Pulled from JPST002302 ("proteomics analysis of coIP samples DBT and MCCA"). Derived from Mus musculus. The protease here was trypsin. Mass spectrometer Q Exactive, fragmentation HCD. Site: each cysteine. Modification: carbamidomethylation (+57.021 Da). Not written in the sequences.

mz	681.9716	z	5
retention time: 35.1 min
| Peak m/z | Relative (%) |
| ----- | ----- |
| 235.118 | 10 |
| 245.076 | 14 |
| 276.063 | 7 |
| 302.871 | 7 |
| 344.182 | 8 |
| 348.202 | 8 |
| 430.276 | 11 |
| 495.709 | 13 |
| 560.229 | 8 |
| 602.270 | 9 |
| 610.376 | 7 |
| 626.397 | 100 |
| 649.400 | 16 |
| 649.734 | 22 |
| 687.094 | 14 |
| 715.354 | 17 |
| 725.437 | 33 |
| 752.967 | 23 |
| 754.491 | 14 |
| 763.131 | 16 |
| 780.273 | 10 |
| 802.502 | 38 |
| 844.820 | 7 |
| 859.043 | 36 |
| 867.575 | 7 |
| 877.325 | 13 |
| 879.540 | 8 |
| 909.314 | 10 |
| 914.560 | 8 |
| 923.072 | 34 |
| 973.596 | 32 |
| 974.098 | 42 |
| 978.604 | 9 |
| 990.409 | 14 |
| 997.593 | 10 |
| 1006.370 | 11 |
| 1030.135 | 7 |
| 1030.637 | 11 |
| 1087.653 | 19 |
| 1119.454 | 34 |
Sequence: IPHFGYCDEIDLTQLVKLREE[Dehydrated]LKPVALAR (uncertain, 50%) / IPHFGYCDEIDLTQLVKLRE[Dehydrated]ELKPVALAR (outside chance, 20%)
Too few site-determining ions to place the modification firmly.
Measured neutral mass: 3404.822 Da
Peak assignments, assuming the first:
430.276,y4
626.397,y6
754.491,y7
867.575,y8
978.604,y9
752.967,y13^2
802.502,y14^2
859.043,y15^2
923.072,y16^2
973.596,y17^2
649.400,y17^3
1030.135,y18^2
687.094,y18^3
1087.653,y19^2
725.437,y19^3
763.131,y20^3
348.202,b3
715.354,b6
990.409,b8
495.709,b8^2
1119.454,b9
560.229,b9^2
914.560,y16-NH3^2
235.118,internal PH
245.076,internal DE
276.063,internal CD
602.270,internal PHFGY
649.734,y17^3 iso1
974.098,y17^2 iso1
1030.637,y18^2 iso1